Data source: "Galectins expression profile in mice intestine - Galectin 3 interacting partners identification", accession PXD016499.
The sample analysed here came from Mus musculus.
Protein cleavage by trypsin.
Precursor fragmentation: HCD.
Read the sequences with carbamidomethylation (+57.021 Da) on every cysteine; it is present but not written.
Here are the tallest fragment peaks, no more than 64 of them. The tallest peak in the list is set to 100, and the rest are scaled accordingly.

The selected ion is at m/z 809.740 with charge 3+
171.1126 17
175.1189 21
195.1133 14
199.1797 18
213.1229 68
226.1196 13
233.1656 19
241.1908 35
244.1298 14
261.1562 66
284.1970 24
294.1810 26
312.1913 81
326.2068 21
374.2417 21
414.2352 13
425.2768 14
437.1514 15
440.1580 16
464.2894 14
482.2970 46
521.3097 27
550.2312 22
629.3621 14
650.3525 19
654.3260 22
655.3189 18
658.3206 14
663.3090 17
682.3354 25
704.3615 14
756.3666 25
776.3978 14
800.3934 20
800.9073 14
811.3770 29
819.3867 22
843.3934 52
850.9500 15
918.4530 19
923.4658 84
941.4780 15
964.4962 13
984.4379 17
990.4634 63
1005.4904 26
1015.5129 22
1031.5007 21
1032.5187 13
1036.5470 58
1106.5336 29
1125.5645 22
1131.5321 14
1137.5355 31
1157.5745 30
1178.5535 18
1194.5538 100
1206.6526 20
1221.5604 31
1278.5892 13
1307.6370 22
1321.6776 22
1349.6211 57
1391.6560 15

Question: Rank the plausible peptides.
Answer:
#1 IGNNFM[Oxidation]DGLKDGIILCEFINK - 0.99

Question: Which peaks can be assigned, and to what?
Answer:
261.1562	y(2)+
374.2417	y(3)+
521.3097	y(4)+
650.3525	y(5)+
923.4658	y(7)+
1036.5470	y(8)+
1206.6526	y(10)+
1321.6776	y(11)+
941.4780	y(16)++
1157.5745	y(20)++
171.1126	b(2)+
1106.5336	b(10)+
1221.5604	b(11)+
1278.5892	b(12)+
1391.6560	b(13)+
244.1298	y(2)-NH3+
1125.5645	y(20)-CH4SO++
800.9073	b(15)-NH3++
284.1970	GII internal
414.2352	DGLK internal
437.1514	CEF internal
550.2312	LCEF internal

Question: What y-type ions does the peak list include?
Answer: y2, y3, y4, y5, y7, y8, y10, y11, y16 and y20.

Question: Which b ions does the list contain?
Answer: b2, b10, b11, b12 and b13.

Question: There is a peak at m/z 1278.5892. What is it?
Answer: m/z 1278.5892 is b(12)+: the first 12 residues (IGNNFMDGLKDG), charge 1+.

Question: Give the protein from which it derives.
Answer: Calponin-1 (Cnn1, Q08091), residues 46 to 66.